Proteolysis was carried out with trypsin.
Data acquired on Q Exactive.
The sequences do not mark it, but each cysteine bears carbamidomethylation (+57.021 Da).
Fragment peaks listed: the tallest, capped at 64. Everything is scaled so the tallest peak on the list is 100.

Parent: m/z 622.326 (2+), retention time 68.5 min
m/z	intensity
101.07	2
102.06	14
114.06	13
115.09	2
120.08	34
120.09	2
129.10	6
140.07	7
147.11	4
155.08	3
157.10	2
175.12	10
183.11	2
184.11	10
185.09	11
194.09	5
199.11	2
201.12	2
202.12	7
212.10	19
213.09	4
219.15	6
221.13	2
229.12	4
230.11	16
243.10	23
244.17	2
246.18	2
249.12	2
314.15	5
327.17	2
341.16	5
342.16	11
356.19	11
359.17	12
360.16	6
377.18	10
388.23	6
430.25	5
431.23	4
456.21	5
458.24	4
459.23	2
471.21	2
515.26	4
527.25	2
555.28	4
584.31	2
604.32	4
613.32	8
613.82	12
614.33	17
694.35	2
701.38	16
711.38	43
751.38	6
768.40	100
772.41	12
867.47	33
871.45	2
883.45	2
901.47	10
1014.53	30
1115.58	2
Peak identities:
175.12,y1
388.23,y3
614.33,y5
711.38,y6
356.19,y6++
768.40,y7
867.47,y8
1014.53,y9
1115.58,y10
230.11,b2
377.18,b3
694.35,y6-NH3
751.38,y7-NH3
212.10,b2-H2O
213.09,b2-NH3
359.17,b3-H2O
458.24,b4-H2O
515.26,b5-H2O
101.07,a1
202.12,a2
613.32,precursor-H2O++
129.10,int VG-CO
155.08,int GP
157.10,int VG
221.13,int TF-CO
249.12,int TF
102.06,imm E
120.08,imm F
613.82,precursor-H2O++ iso1
Putative IDs:
1. QTFVGPPENVR | 0.99
Measured neutral mass: 1242.637 Da
Order not fixed by the main ion series: P7-E8, N9-V10